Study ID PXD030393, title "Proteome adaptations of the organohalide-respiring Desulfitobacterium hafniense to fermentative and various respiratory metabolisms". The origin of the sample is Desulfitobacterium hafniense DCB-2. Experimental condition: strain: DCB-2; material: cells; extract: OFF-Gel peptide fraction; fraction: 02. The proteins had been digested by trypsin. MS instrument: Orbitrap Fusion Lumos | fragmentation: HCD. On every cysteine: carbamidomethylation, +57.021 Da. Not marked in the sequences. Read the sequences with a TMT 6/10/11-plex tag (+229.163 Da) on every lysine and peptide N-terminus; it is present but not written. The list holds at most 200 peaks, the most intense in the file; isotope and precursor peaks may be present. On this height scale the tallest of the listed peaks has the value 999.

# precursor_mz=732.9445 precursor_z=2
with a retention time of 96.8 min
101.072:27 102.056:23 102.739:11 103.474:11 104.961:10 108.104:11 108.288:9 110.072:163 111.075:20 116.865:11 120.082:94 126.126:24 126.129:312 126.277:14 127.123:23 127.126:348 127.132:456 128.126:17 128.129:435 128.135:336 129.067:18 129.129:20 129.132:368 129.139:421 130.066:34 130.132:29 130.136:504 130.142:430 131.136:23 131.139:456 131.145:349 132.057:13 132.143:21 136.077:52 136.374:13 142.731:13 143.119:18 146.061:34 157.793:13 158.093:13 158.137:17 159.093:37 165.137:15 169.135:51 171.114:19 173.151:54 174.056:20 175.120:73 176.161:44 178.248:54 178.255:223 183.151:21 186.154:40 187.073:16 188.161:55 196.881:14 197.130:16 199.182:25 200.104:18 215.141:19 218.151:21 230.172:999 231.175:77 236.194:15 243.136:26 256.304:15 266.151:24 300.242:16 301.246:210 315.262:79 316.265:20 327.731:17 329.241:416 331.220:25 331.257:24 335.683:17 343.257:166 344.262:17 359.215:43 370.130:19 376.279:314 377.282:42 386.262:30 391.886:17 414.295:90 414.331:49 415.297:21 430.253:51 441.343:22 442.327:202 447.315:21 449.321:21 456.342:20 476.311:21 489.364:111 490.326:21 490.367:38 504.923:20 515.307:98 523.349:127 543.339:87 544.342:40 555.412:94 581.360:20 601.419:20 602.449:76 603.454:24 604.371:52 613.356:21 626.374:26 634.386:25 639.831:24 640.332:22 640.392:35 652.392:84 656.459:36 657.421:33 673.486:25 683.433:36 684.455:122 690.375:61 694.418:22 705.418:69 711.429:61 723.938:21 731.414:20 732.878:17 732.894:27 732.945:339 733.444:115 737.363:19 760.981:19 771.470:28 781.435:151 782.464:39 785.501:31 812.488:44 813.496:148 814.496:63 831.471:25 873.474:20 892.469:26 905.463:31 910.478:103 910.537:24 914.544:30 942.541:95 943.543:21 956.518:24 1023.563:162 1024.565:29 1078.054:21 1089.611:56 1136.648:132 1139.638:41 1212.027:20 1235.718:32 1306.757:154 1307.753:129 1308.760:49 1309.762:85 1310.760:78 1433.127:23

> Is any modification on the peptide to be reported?
No, there is none to report.

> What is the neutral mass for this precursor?
1463.874 Da, found by subtracting 1.00728 from the m/z and multiplying the difference by 2.

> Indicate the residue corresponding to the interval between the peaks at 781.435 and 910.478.
The gap amounts to 129.043; the matching residue is glutamate (E) at residue mass 129.043.

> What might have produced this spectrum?
VILEEEFK
Confidence: 99%

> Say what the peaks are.
376.28 y1 +K, 523.35 y2 +F, 652.39 y3 +E, 781.44 y4 +E, 910.48 y5 +E, 1023.56 y6 +L, 1136.65 y7 +I, 329.24 b1 +V, 442.33 b2 +I, 555.41 b3 +L, 684.46 b4 +E, 813.50 b5 +E, 942.54 b6 +E, 1089.61 b7 +F, 634.39 y3-H2O, 892.47 y5-H2O, 301.25 a1, 414.33 a2, 656.46 a4, 785.50 a5, 914.54 a6, 723.94 precursor-H2O^2, 732.95 precursor^2, 102.06 immonium E, 120.08 immonium F, 230.17 whole tag, 126.13 reporter, 126.13 reporter, 127.12 reporter, 127.13 reporter, 127.13 reporter, 128.13 reporter, 128.13 reporter, 128.14 reporter, 129.13 reporter, 129.13 reporter, 129.14 reporter, 130.13 reporter, 130.14 reporter, 130.14 reporter, 131.14 reporter, 131.14 reporter, 131.15 reporter, 132.14 reporter isotope, 231.18 whole tag isotope, 377.28 y1 isotope, 733.44 precursor^2 isotope, 814.50 b5 isotope, 943.54 b6 isotope, 1024.57 y6 isotope

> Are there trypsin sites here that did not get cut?
No, none.

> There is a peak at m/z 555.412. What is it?
m/z: 555.412 | Ion: b3 | Description: the first 3 residues (VIL), charge 1+

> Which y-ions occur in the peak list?
y1, y2, y3, y4, y5, y6 and y7.

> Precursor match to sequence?
+7.0 ppm, based on a calculated m/z of 732.9393.